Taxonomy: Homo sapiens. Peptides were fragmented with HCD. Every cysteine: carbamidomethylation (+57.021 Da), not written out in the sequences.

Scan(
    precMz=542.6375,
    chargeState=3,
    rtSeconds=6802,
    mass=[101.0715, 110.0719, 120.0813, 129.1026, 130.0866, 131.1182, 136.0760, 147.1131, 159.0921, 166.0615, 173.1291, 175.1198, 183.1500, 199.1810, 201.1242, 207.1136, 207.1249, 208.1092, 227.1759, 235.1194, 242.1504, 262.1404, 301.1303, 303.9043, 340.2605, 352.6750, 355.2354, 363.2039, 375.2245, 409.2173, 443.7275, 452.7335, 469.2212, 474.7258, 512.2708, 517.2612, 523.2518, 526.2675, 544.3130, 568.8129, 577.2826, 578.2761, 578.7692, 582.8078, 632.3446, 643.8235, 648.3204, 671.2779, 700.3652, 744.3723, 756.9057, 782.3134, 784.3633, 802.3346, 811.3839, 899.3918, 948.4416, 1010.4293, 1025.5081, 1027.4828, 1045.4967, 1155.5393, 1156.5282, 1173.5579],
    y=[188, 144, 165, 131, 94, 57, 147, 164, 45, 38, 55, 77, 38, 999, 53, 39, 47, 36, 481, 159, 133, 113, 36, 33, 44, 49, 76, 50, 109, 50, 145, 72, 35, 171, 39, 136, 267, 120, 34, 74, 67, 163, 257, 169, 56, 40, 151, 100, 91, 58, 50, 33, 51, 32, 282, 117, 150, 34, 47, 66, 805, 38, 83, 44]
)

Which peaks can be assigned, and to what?
| m/z | ion |
|---|---|
| 147.1131 | y1 |
| 262.1404 | y2 |
| 375.2245 | y3 |
| 577.2826 | y5 |
| 648.3204 | y6 |
| 811.3839 | y7 |
| 948.4416 | y8 |
| 474.7258 | y8++ |
| 1045.4967 | y9 |
| 523.2518 | y9++ |
| 1173.5579 | y10 |
| 643.8235 | y11++ |
| 700.3652 | y12++ |
| 756.9057 | y13++ |
| 227.1759 | b2 |
| 340.2605 | b3 |
| 129.1026 | y1-H2O |
| 130.0866 | y1-NH3 |
| 1027.4828 | y9-H2O |
| 1155.5393 | y10-H2O |
| 1156.5282 | y10-NH3 |
| 578.2761 | y10-H2O++ |
| 578.7692 | y10-NH3++ |
| 199.1810 | a2 |
| 207.1249 | int(PH-CO) |
| 235.1194 | int(PH) |
| 242.1504 | int(IQ) |
| 301.1303 | int(HY) |
| 355.2354 | int(LIQ) |
| 469.2212 | int(PHYA) |
| 671.2779 | int(PHYASD) |
| 101.0715 | Q immonium |
| 110.0719 | H immonium |
| 136.0760 | Y immonium |

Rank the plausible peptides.
LLLIQPHYASDLDK (99%)

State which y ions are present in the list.
y1, y2, y3, y5, y6, y7, y8, y9, y10, y11, y12 and y13.

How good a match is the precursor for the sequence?
The deviation from the calculated m/z of 542.6348 is +5.0 ppm.

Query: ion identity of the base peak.
The signal at m/z 199.1810 is annotated a2: the first 2 residues (LL), charge 1+, minus CO.

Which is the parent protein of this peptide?
Angiotensinogen (AGT, P01019), residues 333 to 346.